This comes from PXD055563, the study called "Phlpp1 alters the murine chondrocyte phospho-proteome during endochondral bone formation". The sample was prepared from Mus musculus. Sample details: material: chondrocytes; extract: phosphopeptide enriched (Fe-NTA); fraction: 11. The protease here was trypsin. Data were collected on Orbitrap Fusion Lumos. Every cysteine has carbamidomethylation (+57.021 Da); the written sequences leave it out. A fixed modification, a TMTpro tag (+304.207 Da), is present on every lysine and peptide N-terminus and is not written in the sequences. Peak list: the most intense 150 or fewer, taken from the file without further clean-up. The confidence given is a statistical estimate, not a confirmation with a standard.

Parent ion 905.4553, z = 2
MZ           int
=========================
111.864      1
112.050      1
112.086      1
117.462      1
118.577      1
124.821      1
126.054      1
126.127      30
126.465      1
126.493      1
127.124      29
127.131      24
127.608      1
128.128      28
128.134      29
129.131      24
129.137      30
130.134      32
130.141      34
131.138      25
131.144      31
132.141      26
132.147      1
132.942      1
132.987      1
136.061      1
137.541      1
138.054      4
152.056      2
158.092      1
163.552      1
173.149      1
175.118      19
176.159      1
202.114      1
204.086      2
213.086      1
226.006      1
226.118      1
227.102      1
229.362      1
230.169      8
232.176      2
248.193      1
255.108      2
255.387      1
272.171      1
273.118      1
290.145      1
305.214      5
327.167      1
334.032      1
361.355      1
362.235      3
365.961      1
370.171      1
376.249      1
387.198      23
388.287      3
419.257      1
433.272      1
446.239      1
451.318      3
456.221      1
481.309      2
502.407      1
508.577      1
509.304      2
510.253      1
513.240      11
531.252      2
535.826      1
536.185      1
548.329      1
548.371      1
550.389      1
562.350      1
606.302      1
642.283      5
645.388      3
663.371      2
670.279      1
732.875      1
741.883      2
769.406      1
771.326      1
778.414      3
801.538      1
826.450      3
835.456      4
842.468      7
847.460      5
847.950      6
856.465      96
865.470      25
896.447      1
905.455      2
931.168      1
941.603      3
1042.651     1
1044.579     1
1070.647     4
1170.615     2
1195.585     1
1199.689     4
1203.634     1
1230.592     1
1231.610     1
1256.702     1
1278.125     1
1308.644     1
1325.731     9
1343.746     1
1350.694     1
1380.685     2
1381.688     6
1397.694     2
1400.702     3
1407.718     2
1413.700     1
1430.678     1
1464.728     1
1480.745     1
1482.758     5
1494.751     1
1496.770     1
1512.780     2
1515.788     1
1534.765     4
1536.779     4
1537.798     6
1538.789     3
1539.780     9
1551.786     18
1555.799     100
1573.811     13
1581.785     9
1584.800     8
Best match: GFKEEGS[Phospho]PDR (confidence 0.99)
PTMs: phosphorylation on S7
Calculated monoisotopic mass: 1808.8955 Da
Explained intensity: 63%
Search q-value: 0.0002
Organism: Mus musculus
Neutral mass: 1808.896 Da
Residues whose order the peaks leave open: none
Assignments: immonium R-NH3 (112.086); reporter ion (126.127); reporter ion (127.124); reporter ion (127.131); reporter ion (128.128); reporter ion (128.134); reporter ion (129.131); reporter ion (129.137); reporter ion (130.134); reporter ion (130.141); reporter ion (131.138); reporter ion (131.144); reporter ion (132.141); reporter ion (132.147); y1-NH3 (158.092); y1 (175.118); y2-NH3 (273.118); y2 (290.145); cleaved tag (305.214); b1 (362.235); y3-NH3 (370.171); y3 (387.198); y4-H3PO4 (456.221); a2 (481.309); b2 (509.304); y5-H3PO4 (513.240); y4-H2O (536.185); y6-H3PO4 (642.283); b7-H3PO4++ (663.371); b9-H3PO4++ (769.406); y7-H3PO4 (771.326); prec-H3PO4++ (856.465); prec-H2O++ (896.447); prec++ (905.455); b3 (941.603); a4 (1042.651); b4 (1070.647); b5 (1199.689); y8-H3PO4 (1203.634); b6 (1256.702); b7-H3PO4 (1325.731); y9-H3PO4 (1350.694); b9-H3PO4 (1537.798); b9-H3PO4 13C (1538.789)